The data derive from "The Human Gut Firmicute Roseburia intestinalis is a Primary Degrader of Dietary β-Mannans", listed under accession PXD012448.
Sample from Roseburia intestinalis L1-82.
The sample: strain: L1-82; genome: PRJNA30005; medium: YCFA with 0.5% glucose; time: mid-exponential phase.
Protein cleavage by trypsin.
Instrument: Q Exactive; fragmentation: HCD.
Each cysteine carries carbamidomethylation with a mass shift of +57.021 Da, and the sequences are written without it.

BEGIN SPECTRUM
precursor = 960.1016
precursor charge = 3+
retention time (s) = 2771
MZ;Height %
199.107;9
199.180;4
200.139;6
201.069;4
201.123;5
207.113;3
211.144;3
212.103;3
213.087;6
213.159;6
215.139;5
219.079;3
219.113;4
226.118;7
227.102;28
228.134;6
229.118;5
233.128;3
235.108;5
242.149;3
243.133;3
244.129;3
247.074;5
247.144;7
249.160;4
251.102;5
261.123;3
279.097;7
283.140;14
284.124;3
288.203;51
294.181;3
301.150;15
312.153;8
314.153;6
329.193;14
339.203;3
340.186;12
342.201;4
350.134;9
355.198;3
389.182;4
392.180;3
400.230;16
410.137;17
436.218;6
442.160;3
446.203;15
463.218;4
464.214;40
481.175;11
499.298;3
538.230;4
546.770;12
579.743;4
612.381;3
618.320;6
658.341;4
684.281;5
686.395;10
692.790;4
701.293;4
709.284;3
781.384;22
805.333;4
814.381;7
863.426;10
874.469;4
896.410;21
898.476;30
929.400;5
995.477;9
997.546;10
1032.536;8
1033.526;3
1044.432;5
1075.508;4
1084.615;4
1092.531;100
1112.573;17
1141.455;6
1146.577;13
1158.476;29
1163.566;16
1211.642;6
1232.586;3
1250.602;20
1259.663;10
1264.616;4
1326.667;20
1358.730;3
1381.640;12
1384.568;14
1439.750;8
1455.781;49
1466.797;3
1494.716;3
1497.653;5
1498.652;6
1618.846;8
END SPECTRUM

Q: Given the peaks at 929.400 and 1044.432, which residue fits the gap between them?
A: The gap is 115.032, which matches aspartate (D), residue mass 115.027.

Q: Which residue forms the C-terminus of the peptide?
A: R (arginine).

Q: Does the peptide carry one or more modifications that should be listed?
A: No modification to report.

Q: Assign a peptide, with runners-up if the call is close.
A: KMYDYLDDNPELMSAPVDYTNDIR - very high

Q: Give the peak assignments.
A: 1092.531 [y(9)], 288.203 [y(2)], 1158.476 [b(9)], 781.384 [y(6)], 896.410 [y(7)], 1250.602 [y(11)], 1163.566 [y(10)], 301.150 [y(5)-NH3++], 1384.568 [b(11)], 546.770 [y(9)++], 340.186 [int. PEL], 1381.640 [y(12)], 995.477 [y(8)], 312.153 [int. PVD], 814.381 [b(6)], 618.320 [y(5)], 1498.652 [b(12) isotope], 1141.455 [b(9)-NH3], 1497.653 [b(12)], 1044.432 [b(8)], 929.400 [b(7)], 701.293 [b(5)], 538.230 [b(4)], 1075.508 [y(9)-NH3], 579.743 [b(9)++], 692.790 [b(11)++], 392.180 [int. DYL], 1494.716 [y(13)], 442.160 [int. YDY], 1232.586 [y(11)-H2O], 355.198 [int. SAPV]
Looks chimeric with: MDYAIDVDVPDANIVNR, charge 2, m/z 960.46; its peaks: 247.074 [b(2)], 410.137 [b(3)], 481.175 [b(4)], 686.395 [y(6)], 709.284 [b(6)], 898.476 [y(8)], 997.546 [y(9)], 1112.573 [y(10)], 1211.642 [y(11)], 1326.667 [y(12)], 1439.750 [y(13)]